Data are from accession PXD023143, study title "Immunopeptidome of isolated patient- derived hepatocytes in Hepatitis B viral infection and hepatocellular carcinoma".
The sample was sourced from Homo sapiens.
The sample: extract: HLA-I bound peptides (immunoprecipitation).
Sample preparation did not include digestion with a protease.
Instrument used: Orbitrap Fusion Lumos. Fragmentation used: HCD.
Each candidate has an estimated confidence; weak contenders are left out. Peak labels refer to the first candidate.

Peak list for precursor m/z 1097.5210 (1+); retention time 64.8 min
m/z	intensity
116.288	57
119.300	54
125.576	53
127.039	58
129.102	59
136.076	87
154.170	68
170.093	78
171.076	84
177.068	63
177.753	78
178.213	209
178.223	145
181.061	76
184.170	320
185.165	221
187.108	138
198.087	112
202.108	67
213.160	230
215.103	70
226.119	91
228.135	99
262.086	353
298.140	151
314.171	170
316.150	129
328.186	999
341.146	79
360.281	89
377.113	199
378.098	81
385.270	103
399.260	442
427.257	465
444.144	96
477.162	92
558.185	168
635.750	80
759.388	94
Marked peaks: 444.144 [y3], 558.185 [y4], 213.160 [b2], 328.186 [b3], 427.257 [b4], 185.165 [a2], 399.260 [a4], 314.171 [internal-VDV], 377.113 [internal-NM(+15.99)D], 136.076 [imm(Y)]
Candidates:
1) IVDVINM(+15.99)DY: very strong
Modifications: oxidation on M7 | Mass error: +2.4 ppm | Bonds covered: 5 of 8 | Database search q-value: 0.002 | From protein: Deoxynucleoside triphosphate triphosphohydrolase SAMHD1 (SAMHD1, Q9Y3Z3) | Residues: 499-507 | Precursor neutral mass: 1096.514 Da | Order not shown by the fragments: I1-V2, M7-Y9